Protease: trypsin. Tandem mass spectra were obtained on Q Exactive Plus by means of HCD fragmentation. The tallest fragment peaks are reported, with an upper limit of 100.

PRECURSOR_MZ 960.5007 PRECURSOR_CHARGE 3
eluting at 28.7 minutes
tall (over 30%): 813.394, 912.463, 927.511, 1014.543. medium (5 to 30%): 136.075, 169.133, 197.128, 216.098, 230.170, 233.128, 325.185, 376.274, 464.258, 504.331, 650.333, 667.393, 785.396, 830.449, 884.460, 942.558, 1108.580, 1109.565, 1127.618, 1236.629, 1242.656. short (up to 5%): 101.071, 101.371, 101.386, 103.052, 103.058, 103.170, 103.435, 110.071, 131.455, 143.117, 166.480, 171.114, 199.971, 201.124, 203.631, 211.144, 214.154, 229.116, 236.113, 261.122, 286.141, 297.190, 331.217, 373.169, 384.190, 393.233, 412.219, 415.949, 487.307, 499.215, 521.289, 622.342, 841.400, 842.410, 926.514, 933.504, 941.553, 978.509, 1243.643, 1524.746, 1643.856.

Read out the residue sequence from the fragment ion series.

Taking the precursor at m/z 960.5007 with its charge of 3+, we get a neutral mass of 2878.480 Da.

Stepping through the y ions from the C-terminus, beginning from water plus a proton (19.018):
y1 376.274: +357.256 = K(+229.16)
y2 504.331: +128.057 = Q
y3 667.393: +163.062 = Y
y4 830.449: +163.056 = Y
y5 927.511: +97.062 = P
y6 1014.543: +87.032 = S
y7 1127.618: +113.075 = L/I
y8 1242.656: +115.038 = D
y ion 1643.856: +401.200 = a gap, left open
Gap from the last y ion to MH+: 1235.63 = a gap, left open

For the b series, read from the N-terminus and start from a proton (1.007):
b1 393.233: +392.226 = Y with the terminal +229.16
b2 521.289: +128.056 = Q
b3 650.333: +129.044 = E
b4 813.394: +163.061 = Y
b5 912.463: +99.069 = V
b7 1108.580: +196.117 = possibly P + V (order not shown)
b8 1236.629: +128.049 = Q
b ion 1524.746: +288.117 = a gap, left open

Across the two ladders, b 1524.746 to the complement of y 1242.656: 113.09 = L/I

Together the steps give [TMT6plex]-YQEYV[196.117]Q[288.117]LDLSPYYQK[TMT6plex], with each open stretch written as its mass. Each L may be isoleucine.

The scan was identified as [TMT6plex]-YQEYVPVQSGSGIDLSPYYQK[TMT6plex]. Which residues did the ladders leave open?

- PV: calculated 196.121, observed 196.117
- SGSG: calculated 288.107, observed 288.117
Its calculated mass is 2878.479 Da, and the precursor gives 2878.480.

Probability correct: 0.99
Labelled peaks: 376.27 is y_1, 504.33 is y_2, 667.39 is y_3, 830.45 is y_4, 927.51 is y_5, 464.26 is y_5^2, 1014.54 is y_6, 1127.62 is y_7, 1242.66 is y_8, 1643.86 is y_13, 393.23 is b_1, 521.29 is b_2, 650.33 is b_3, 813.39 is b_4, 912.46 is b_5, 1108.58 is b_7, 1236.63 is b_8, 1524.75 is b_12, 487.31 is y_2-17, 622.34 is a_3, 785.40 is a_4, 143.12 is internal-GI-28, 169.13 is internal-VP-28, 171.11 is internal-GI, 197.13 is internal-VP, 201.12 is internal-LS, 216.10 is internal-QS, 229.12 is internal-ID, 233.13 is internal-PY-28, 261.12 is internal-PY, 286.14 is internal-GID, 325.19 is internal-PVQ, 373.17 is internal-SGID, 412.22 is internal-PVQS, 101.07 is Q immonium, 136.08 is Y immonium, 230.17 is whole tag